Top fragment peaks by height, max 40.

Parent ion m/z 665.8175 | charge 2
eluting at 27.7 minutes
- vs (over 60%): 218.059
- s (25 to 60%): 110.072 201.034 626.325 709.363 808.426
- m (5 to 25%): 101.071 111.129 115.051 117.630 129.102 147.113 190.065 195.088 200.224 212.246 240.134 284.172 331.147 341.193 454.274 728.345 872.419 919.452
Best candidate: GC[+57.0215]IQVM[+15.9949]GDLGHK
Certainty: confident
Monoisotopic mass: 1329.6169 Da | Explained intensity: 72% | Source protein: Probable glycine dehydrogenase (decarboxylating) subunit 2 (gcvP2, S6A4C1) | Precursor neutral mass: 1329.620 Da | Stretches of unproven order: G1-C2, Q4-M6, G7-D8
What each peak is: 147.113 y1, 284.172 y2, 341.193 y3, 454.274 y4, 626.325 y6, 218.059 b2, 331.147 b3, 129.102 y1-H2O, 709.363 y7-CH4SO, 808.426 y8-CH4SO, 190.065 a2, 195.088 internal GH, 101.071 imm Q, 110.072 imm H

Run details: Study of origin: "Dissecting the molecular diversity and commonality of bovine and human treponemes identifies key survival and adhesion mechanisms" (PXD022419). Conditions of this sample: organism: Treponema pedis; material: cell pellet. The digestion used trypsin. For these measurements the instrument was Q Exactive.